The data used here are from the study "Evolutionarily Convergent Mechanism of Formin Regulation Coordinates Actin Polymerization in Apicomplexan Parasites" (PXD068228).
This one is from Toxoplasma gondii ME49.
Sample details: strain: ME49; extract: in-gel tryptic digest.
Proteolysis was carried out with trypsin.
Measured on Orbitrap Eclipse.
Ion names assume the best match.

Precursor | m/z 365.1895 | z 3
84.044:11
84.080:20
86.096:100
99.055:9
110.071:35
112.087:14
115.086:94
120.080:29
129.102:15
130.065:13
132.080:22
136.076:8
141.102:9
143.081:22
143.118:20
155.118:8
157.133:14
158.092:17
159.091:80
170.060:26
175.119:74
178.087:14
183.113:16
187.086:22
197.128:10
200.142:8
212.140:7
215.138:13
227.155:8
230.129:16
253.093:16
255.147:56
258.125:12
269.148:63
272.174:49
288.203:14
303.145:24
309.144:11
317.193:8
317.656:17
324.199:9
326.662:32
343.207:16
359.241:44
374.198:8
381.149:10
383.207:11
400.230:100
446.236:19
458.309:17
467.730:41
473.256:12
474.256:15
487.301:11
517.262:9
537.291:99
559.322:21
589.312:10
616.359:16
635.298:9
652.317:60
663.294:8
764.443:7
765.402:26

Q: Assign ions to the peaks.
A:
175.119 y1
272.174 y2
343.207 y3
400.230 y4
537.291 y5
269.148 y5++
652.317 y6
326.662 y6++
765.402 y7
383.207 y7++
143.081 b2
158.092 y1-NH3
255.147 y2-NH3
635.298 y6-NH3
317.656 y6-H2O++
374.198 y7-H2O++
467.730 y8-NH3++
115.086 a2
230.129 int AW-CO
253.093 int DH
258.125 int AW
381.149 int DHGA
86.096 L/I immonium
110.071 H immonium
112.087 R-NH3 immonium
159.091 W immonium

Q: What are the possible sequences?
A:
- AAWIDHGAPR [0.99]

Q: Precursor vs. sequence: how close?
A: Calculated m/z: 365.1894; error: +0.2 ppm.

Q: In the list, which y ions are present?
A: y1, y2, y3, y4, y5, y6 and y7.

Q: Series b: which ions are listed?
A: b2.